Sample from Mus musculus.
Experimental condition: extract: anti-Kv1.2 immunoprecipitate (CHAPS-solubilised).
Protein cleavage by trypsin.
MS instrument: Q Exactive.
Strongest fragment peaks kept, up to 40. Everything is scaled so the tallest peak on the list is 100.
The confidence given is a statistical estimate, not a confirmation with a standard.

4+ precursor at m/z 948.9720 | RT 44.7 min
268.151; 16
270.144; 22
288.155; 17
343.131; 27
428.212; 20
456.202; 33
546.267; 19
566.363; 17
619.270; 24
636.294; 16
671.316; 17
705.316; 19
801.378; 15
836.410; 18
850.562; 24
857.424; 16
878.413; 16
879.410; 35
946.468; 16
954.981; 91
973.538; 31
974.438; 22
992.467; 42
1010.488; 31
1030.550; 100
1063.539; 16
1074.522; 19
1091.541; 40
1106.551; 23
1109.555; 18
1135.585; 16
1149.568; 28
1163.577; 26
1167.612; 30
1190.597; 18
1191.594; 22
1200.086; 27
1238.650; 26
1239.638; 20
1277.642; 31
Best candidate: QSSGLYSLSSVVSVTSSSQPVTC(+57.02)NVAHPATNTKVD(+57.02)K
P(correct): 25%
Competing matches: QSSGLYSLSSVVSVTSSSQPVTC(+57.02)NVAHPATNTK(+57.02)VDK (prob. 10%)
Same sequence; the site is what is uncertain.
Neutral mass: 3791.859 Da
Fragment ions for the leading candidate:
| m/z | ion |
|---|---|
| 288.155 | y7^3 |
| 1030.550 | y9 |
| 1167.612 | y10 |
| 1238.650 | y11 |
| 954.981 | y17^2 |
| 1149.568 | y21^2 |
| 1200.086 | y22^2 |
| 636.294 | b6 |
| 836.410 | b8 |
| 1010.488 | b10 |
| 1109.555 | b11 |
| 946.468 | y17-17^2 |
| 343.131 | b4-17 |
| 456.202 | b5-17 |
| 619.270 | b6-17 |
| 705.316 | b7-18 |
| 992.467 | b10-18 |
| 1091.541 | b11-18 |
| 1190.597 | b12-18 |
| 1191.594 | b12-17 |
| 1277.642 | b13-18 |
| 270.144 | int PAT |
| 671.316 | int PVTC(+57.02)NV |